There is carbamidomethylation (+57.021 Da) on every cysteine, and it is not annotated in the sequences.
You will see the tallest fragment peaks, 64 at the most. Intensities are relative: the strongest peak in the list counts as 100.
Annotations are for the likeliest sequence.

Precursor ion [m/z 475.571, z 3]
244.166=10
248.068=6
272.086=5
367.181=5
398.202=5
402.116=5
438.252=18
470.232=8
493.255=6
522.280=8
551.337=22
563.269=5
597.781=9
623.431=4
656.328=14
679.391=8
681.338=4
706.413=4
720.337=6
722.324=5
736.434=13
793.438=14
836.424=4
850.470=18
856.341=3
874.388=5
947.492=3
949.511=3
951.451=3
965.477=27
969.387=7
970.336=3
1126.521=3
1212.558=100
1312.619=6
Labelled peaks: 244.166 (y2 +PK), 438.252 (y4 +GH), 551.337 (y5 +L), 679.391 (y7 +GA), 736.434 (y8 +G), 793.438 (y9 +G), 850.470 (y10 +G), 965.477 (y11 +D), 563.269 (y12++ +C), 1212.558 (y13 +S), 656.328 (y14++ +V), 874.388 (b10), 947.492 (y11-H2O), 597.781 (y13-H2O++)
Putative peptide: IVSCDGGGGALGHPK (0.99)
Mods: only the fixed ones | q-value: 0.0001 | Measured neutral mass: 1423.691 Da

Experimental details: The sample under study is from Xenopus laevis. Digested with trypsin. MS used: TripleTOF 4600.